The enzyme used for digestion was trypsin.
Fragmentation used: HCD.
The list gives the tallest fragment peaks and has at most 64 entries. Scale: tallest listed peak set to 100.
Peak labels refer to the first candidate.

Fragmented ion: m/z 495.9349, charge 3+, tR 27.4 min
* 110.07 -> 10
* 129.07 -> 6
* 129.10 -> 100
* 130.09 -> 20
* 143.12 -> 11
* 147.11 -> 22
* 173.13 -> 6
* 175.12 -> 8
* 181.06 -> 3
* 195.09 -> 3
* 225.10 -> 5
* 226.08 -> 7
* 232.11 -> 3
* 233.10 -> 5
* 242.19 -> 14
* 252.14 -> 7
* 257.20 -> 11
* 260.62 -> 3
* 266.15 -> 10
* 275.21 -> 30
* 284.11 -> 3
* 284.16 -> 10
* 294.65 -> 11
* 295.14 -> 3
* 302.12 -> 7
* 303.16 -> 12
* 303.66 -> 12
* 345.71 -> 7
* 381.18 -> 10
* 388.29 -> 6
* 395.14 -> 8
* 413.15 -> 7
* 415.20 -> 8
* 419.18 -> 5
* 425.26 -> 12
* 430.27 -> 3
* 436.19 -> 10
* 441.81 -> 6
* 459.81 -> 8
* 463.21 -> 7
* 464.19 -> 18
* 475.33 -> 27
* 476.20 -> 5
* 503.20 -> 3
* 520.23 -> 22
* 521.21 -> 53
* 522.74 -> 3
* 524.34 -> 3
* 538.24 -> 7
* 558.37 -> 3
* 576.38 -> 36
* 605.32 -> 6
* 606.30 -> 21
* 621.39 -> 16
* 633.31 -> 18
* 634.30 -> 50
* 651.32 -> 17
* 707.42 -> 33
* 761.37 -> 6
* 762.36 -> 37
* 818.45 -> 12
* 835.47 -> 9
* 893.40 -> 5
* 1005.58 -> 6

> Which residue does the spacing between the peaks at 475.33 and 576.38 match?
Observed 101.05, residue mass 101.05, matched to threonine (T).

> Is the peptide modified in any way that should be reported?
None to report.

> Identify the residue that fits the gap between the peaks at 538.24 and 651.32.
The gap amounts to 113.08; the matching residue is leucine or isoleucine (L/I) at residue mass 113.08.

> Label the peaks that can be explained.
110.07 -> immonium H | 129.10 -> y1-H2O | 130.09 -> y1-NH3 | 147.11 -> y1 | 195.09 -> internal-HG | 225.10 -> b2-H2O | 226.08 -> b2-NH3 | 232.11 -> b4-H2O^2 | 233.10 -> internal-MT | 242.19 -> internal-IK | 257.20 -> y2-H2O | 260.62 -> b5-H2O^2 | 275.21 -> y2 | 388.29 -> y3 | 430.27 -> internal-TSIK | 463.21 -> b4-H2O | 464.19 -> b4-NH3 | 475.33 -> y4 | 520.23 -> b5-H2O | 521.21 -> b5-NH3 | 538.24 -> b5 | 558.37 -> y5-H2O | 576.38 -> y5 | 606.30 -> b11^2 | 633.31 -> b6-H2O | 634.30 -> b6-NH3 | 651.32 -> b6 | 707.42 -> y6 | 761.37 -> b7-H2O | 762.36 -> b7-NH3 | 818.45 -> y7-NH3 | 835.47 -> y7 | 893.40 -> b8-NH3 | 1005.58 -> y9

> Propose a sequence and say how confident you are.
1. QNTHGIQMTSIKK | 0.99